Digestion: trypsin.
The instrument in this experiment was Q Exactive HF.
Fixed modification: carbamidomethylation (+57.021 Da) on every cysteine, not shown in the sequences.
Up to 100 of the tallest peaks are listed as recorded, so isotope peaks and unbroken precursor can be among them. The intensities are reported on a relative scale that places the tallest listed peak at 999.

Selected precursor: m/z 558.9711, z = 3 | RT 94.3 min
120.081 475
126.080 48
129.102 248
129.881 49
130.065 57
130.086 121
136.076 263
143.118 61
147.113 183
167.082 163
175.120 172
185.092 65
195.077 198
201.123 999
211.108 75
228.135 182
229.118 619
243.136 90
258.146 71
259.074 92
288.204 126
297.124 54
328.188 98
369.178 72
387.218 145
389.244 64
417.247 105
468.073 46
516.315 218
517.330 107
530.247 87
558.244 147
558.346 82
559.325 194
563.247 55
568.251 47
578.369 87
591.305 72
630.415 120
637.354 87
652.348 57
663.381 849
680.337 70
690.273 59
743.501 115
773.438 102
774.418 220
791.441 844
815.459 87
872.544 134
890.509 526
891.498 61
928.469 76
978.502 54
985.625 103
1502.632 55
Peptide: EM(+15.99)QDGILELIKLEK, 90%
Matched intensity: 17%
Cleavages seen: 9 of 13
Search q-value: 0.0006
Observed mass: 1673.891 Da
Order taken from the database: M2-D4, G5-I6, L12-E13
Explained peaks: 129.102 -> y1-H2O, 130.065 -> y2-NH3^2, 130.086 -> y1-NH3, 147.113 -> y1, 258.146 -> y2-H2O, 259.074 -> b2-H2O, 389.244 -> y3, 517.330 -> y4, 578.369 -> y10^2, 630.415 -> y5, 690.273 -> b6, 743.501 -> y6, 773.438 -> y13^2, 872.544 -> y7, 985.625 -> y8
Probably mixed in: DIVQFVELR (2+, m/z 559.81): 175.120 -> y1, 229.118 -> b2, 288.204 -> y2, 328.188 -> b3, 417.247 -> y3, 516.315 -> y4, 663.381 -> y5, 791.441 -> y6, 890.509 -> y7